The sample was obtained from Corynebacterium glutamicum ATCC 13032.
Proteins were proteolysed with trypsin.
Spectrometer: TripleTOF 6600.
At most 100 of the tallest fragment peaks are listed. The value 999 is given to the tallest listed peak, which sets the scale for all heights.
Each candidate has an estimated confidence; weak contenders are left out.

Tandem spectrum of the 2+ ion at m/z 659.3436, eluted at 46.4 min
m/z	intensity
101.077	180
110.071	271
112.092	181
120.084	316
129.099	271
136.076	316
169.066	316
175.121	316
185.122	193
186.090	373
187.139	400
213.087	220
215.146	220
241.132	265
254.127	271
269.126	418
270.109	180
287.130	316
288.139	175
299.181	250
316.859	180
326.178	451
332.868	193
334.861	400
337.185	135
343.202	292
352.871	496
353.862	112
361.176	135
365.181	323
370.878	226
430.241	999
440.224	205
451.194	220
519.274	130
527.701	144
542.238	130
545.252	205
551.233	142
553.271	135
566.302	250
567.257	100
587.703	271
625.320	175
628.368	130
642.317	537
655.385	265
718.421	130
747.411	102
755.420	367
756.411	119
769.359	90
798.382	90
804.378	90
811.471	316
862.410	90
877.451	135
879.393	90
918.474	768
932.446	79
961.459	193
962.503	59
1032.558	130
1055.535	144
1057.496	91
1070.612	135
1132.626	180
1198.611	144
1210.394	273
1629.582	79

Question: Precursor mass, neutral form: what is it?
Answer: From (m/z − 1.00728) × 2 we get 1316.673 Da.

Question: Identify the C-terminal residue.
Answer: R, that is, arginine.

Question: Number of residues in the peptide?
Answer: Its length is 12 residues.

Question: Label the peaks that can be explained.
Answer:
m/z 136.076: Y immonium
m/z 175.121: y1
m/z 186.090: b2
m/z 269.126: b3-H2O
m/z 270.109: b3-NH3
m/z 287.130: b3
m/z 326.178: y3-NH3
m/z 343.202: internal QTI
m/z 430.241: y4
m/z 642.317: y6
m/z 755.420: b7-H2O
m/z 918.474: y8

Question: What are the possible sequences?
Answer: GQTIYLPDSPAR
Match confidence: 0.99

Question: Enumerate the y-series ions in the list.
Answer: y1, y4, y6 and y8.

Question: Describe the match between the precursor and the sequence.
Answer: Computed m/z 659.3435, giving +0.1 ppm error.